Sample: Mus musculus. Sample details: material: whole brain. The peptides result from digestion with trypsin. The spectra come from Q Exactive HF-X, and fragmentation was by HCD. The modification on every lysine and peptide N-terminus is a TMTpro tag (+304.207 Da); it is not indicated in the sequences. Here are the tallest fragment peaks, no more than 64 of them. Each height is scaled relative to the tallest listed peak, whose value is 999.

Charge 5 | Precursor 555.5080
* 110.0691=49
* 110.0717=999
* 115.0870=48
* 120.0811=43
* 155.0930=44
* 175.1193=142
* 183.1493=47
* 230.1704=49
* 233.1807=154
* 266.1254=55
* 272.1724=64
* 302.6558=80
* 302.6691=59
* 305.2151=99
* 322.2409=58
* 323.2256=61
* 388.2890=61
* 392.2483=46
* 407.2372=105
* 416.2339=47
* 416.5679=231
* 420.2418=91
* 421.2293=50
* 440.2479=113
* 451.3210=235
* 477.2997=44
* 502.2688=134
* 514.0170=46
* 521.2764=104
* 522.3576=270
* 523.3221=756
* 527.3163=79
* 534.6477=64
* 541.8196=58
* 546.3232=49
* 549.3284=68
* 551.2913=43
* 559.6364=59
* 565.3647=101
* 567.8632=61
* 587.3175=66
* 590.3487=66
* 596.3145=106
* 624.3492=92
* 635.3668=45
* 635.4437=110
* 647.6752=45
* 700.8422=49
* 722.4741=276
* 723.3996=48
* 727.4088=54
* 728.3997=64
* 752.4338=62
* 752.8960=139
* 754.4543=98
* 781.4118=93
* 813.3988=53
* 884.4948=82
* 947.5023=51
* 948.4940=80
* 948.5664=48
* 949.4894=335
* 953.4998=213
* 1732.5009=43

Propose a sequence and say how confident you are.
DEKEHAADGPQHQSLAK
Assignment confidence: 0.99

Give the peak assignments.
451.3210 [y1 +K], 522.3576 [y2 +A], 635.4437 [y3 +L], 722.4741 [y4 +S], 635.3668 [y9^2+], 728.3997 [y11^2+ +AD], 420.2418 [b1 +D], 624.3492 [b5^2+], 416.5679 [b5^3+], 440.2479 [b6^3+ +A], 752.8960 [b8^2+ +AD], 502.2688 [b8^3+], 781.4118 [b9^2+ +G], 521.2764 [b9^3+], 596.3145 [b11^3+ +PQ], 549.3284 [y7-H2O^2+], 953.4998 [b12-H2O^2+], 392.2483 [a1], 266.1254 [internal-QH], 110.0717 [H immonium], 305.2151 [intact tag]